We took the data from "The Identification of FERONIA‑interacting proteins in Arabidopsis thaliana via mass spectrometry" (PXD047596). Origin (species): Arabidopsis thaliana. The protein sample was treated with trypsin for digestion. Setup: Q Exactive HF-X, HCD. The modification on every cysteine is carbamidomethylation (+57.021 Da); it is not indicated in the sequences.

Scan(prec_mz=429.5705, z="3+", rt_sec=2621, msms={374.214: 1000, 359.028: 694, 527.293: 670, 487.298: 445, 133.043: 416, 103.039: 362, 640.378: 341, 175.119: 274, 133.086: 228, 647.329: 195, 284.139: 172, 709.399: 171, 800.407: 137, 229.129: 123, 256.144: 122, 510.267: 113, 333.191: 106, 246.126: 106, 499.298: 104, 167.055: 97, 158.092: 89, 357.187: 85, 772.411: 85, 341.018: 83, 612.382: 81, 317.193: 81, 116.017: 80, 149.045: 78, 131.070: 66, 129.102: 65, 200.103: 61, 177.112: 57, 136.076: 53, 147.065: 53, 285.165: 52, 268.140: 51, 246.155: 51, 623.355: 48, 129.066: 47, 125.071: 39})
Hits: {"QRLEICIGAAR": 0.99}
Molecular formula: C53H95N19O16S | Calculated monoisotopic mass: 1285.6925 Da | Matched intensity: 63% | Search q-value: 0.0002
Interpreted peaks: 129.066 [int GA], 133.043 [imm(C(cam))], 158.092 [y(1)-NH3+], 175.119 [y(1)+], 200.103 [int GAA], 229.129 [y(2)-NH3+], 246.155 [y(2)+], 268.140 [b(2)-NH3+], 285.165 [b(2)+], 317.193 [y(3)+], 357.187 [y(4)-NH3+], 374.214 [y(4)+], 487.298 [y(5)+], 499.298 [a(4)+], 510.267 [b(4)-NH3+], 527.293 [b(4)+], 612.382 [a(5)+], 623.355 [b(5)-NH3+], 640.378 [b(5)+], 647.329 [y(6)+], 772.411 [a(6)+], 800.407 [b(6)+]